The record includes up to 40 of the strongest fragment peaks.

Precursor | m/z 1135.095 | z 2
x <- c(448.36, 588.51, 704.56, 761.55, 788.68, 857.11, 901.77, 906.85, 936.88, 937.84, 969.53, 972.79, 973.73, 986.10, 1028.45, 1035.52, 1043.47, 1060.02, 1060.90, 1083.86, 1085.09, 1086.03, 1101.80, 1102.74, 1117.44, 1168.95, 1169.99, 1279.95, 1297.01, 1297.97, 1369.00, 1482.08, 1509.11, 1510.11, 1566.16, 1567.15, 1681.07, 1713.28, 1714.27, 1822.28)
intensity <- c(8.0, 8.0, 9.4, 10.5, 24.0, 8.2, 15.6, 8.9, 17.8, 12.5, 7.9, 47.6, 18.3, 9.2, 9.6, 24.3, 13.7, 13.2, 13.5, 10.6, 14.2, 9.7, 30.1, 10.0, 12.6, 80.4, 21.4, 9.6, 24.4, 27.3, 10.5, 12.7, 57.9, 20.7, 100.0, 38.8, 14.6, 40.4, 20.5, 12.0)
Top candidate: IASGEVFGPDQPVALNLLGSER
Certainty: almost certain
Theoretical neutral mass: 2268.1750 Da
Cleavages seen: 11 of 21
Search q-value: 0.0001
Order not shown by the fragments: I1-A2, S3-E5, P9-D10, P12-V13, N16-L18, G19-R22
Assignments: 448.36 -> y4, 788.68 -> y7 +NLL, 901.77 -> y8 +L, 972.79 -> y9 +A, 1168.95 -> y11 +PV, 1297.01 -> y12 +Q, 1509.11 -> y14 +PD, 1566.16 -> y15 +G, 1713.28 -> y16 +F, 857.11 -> y16^2, 906.85 -> y17^2 +V, 1043.47 -> y20^2 +SGE, 704.56 -> b7, 761.55 -> b8 +G, 973.73 -> b10 +PD, 1101.80 -> b11 +Q, 1297.97 -> b13 +PV, 1369.00 -> b14 +A, 1482.08 -> b15 +L, 1822.28 -> b18 +NLL, 1083.86 -> b11-H2O, 1279.95 -> y12-NH3 or b13-H2O, 1102.74 -> b11 13C, 1169.99 -> y11 13C, 1510.11 -> y14 13C, 1567.15 -> y15 13C, 1714.27 -> y16 13C

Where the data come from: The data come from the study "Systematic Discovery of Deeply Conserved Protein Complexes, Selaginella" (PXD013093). The analysed material came from Selaginella moellendorffii. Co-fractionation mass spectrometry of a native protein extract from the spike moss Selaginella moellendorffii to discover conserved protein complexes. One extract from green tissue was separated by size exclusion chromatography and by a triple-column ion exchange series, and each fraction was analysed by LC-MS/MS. Sample details: run type: fraction series; material: green tissue; extract: native protein extract, size exclusion chromatography; fraction: SEC fraction 26. The digest was prepared with trypsin. What were the spectra measured on? Orbitrap Fusion Lumos. Low-resolution MS/MS; allow 0.5 m/z on fragment masses.